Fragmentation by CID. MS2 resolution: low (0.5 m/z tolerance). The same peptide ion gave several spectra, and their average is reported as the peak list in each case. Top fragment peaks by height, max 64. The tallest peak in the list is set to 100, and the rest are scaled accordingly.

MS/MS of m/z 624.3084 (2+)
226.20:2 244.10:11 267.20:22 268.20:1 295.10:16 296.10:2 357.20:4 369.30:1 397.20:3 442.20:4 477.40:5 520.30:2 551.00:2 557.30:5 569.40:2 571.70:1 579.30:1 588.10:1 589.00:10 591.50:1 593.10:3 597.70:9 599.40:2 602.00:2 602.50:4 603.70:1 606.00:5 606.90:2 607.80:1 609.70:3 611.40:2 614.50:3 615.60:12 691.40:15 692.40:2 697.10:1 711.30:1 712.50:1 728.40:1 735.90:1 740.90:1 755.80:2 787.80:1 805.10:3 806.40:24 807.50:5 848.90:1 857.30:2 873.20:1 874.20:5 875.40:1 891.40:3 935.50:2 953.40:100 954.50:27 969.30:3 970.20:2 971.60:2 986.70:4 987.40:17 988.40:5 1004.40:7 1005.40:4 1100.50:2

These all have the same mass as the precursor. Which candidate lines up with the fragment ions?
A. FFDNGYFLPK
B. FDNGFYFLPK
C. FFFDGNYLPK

Candidate C.

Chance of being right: 99%
What each peak is:
- y2, 244.10
- y3, 357.20
- y4, 520.30
- y6, 691.40
- y7, 806.40
- y8, 953.40
- y8++, 477.40
- b2, 295.10
- b3, 442.20
- b4, 557.30
- b7, 891.40
- b8, 1004.40
- b8-NH3, 987.40
- a2, 267.20
- precursor-H2O++, 615.60
- y6 iso1, 692.40
- y7 iso1, 807.50
- y8 iso1, 954.50
- b8-NH3 iso1, 988.40
- b8 iso1, 1005.40